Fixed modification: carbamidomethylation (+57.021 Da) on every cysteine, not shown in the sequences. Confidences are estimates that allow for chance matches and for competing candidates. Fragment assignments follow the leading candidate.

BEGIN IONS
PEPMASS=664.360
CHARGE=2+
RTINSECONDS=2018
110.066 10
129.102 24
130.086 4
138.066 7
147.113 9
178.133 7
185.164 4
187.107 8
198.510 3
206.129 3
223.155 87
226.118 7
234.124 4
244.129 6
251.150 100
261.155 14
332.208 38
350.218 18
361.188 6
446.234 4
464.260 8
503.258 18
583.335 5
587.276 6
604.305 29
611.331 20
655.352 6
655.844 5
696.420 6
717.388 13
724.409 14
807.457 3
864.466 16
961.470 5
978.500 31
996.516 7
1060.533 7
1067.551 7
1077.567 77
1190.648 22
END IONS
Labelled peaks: 129.102 -> y1-H2O; 130.086 -> y1-NH3; 147.113 -> y1; 223.155 -> a2; 244.129 -> y2-NH3; 251.150 -> b2; 261.155 -> y2; 332.208 -> b3-H2O; 350.218 -> b3; 361.188 -> internal VNF; 446.234 -> y4; 464.260 -> b4; 503.258 -> y5; 583.335 -> a5; 587.276 -> y6-NH3; 604.305 -> y6; 611.331 -> b5; 655.352 -> prec-H2O++; 655.844 -> prec-NH3++; 696.420 -> a6; 717.388 -> y7; 724.409 -> b6; 807.457 -> b7-H2O; 961.470 -> y9-NH3; 978.500 -> y9; 996.516 -> b9; 1060.533 -> y10-NH3; 1077.567 -> y10; 1190.648 -> y11
Sequence: HLVNFITGNANK (high)
Formula: C59H94N18O17
Intensity explained: 89%

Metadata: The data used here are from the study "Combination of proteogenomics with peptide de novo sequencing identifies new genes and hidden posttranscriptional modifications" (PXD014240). This sample is of Sordaria macrospora origin. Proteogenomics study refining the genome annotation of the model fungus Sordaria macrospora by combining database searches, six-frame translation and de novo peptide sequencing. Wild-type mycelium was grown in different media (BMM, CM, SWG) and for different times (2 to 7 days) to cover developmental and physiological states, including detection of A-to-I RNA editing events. Conditions of this sample: strain: R19027 (wild type); genotype: wild type; genome: PRJNA391581; material: mycelium; time: 7 days; medium: BMM liquid medium; method: trypsin digestion, pH 8. Protease: trypsin.